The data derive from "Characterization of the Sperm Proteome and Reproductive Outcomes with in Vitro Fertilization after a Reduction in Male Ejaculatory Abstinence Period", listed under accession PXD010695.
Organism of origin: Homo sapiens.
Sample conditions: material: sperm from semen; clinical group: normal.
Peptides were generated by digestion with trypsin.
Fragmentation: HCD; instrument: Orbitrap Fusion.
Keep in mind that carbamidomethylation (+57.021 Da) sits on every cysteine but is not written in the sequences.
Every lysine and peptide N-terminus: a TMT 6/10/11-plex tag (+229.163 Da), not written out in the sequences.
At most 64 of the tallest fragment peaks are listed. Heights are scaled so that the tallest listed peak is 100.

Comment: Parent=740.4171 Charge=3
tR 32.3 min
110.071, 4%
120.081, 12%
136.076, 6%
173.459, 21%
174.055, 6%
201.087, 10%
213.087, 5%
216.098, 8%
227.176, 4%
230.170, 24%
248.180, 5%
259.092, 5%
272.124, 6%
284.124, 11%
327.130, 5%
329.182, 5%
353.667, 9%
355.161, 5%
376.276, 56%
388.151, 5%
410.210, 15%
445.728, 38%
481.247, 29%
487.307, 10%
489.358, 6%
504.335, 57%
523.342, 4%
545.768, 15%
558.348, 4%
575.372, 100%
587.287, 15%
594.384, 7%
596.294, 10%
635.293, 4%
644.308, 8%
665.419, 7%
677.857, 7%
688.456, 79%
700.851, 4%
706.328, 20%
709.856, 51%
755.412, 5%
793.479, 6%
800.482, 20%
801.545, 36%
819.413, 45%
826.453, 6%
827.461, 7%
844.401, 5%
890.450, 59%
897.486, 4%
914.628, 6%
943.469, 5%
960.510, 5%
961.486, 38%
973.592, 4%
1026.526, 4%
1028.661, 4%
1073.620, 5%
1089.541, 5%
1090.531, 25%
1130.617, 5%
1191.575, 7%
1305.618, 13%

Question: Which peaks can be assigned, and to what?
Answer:
y1 +K: 376.28
y2 +Q: 504.34
y3 +A: 575.37
y4 +L: 688.46
y5 +L: 801.55
y6 +L: 914.63
y7 +N: 1028.66
b3 +EM[+15.9949]E: 635.29
b4 +A: 706.33
b5 +L: 819.41
b6 +A: 890.45
b7 +A: 961.49
b8 +E: 1090.53
b9 +T: 1191.58
b10 +N: 1305.62
y2-NH3: 487.31
y3-NH3: 558.35
b5-CH4SO: 755.41
b6-CH4SO: 826.45
b7-CH4SO: 897.49
b7-H2O: 943.47
b8-CH4SO: 1026.53
int(EA): 201.09
int(TN): 216.10
int(LL): 227.18
int(AAE): 272.12
int(TNL): 329.18
intact tag: 230.17

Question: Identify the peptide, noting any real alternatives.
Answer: EM[+15.9949]EALAAETNLLLAQK (99%)

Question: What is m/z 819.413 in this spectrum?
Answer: Ion: b5. m/z: 819.413. Corresponds to the first 5 residues (EMEAL), charge 1+.

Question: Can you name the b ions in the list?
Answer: b3, b4, b5, b6, b7, b8, b9 and b10.

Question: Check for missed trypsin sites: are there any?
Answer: Missed cleavages: none.

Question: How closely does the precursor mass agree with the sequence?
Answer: A theoretical m/z of 740.4168 puts the error at +0.5 ppm.